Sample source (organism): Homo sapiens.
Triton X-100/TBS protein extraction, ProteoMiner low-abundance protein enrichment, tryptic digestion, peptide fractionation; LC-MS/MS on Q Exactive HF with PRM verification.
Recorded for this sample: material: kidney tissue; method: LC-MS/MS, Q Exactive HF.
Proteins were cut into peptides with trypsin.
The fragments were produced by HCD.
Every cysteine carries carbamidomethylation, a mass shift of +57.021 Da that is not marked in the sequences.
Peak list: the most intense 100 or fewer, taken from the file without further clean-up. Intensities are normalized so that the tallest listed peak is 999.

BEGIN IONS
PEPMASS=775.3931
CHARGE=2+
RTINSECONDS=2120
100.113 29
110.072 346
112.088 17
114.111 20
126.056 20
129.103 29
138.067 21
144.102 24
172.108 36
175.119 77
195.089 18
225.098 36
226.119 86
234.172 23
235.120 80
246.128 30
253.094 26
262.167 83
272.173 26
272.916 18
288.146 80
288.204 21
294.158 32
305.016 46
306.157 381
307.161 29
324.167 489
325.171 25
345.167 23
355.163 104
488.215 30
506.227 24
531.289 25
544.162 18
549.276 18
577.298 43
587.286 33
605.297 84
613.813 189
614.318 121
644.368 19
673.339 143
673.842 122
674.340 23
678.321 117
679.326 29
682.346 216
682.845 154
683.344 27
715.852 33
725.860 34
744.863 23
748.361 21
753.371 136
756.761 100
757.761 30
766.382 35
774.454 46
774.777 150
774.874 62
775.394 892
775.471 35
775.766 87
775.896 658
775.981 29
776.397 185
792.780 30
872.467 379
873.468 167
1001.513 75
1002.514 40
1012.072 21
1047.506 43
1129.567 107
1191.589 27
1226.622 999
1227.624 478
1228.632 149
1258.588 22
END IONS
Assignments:
1226.622: y11
775.394: precursor^2+
775.896: precursor^2+ 13C
324.167: b3
1227.624: y11 13C
306.157: b3-H2O
872.467: y8
110.072: imm H
682.346: y12^2+
613.813: y11^2+
776.397: precursor^2+ 13C2
873.468: y8 13C
682.845: y12^2+ 13C
1228.632: y11 13C2
673.339: y12-H2O^2+
673.842: y12-H2O^2+ 13C
614.318: y11^2+ 13C
678.321: b6
1129.567: y10
355.163: internal-PQE
226.119: internal-PQ
605.297: y11-NH3^2+
235.120: internal-HP
175.119: y1
1001.513: y9
1002.514: y9 13C
225.098: internal-SH
766.382: precursor-H2O^2+
725.860: y13^2+
587.286: b11-H2O^2+
679.326: b6 13C
307.161: b3-H2O 13C
1191.589: b11
683.344: y12^2+ 13C2
272.173: y2
531.289: y5
325.171: b3 13C
674.340: y12-H2O^2+ 13C2
644.368: y6
549.276: b5
112.088: imm R-NH3
Leading candidate: VSHPQEPMLTASPR, secure, 99%
Modifications: none | Monoisotopic mass: 1548.7719 Da | Precursor mass error: -0.1 ppm | Cleavages seen: 11 of 13 | Taxon: Homo sapiens | Order taken from the database: P7-M8, T10-A11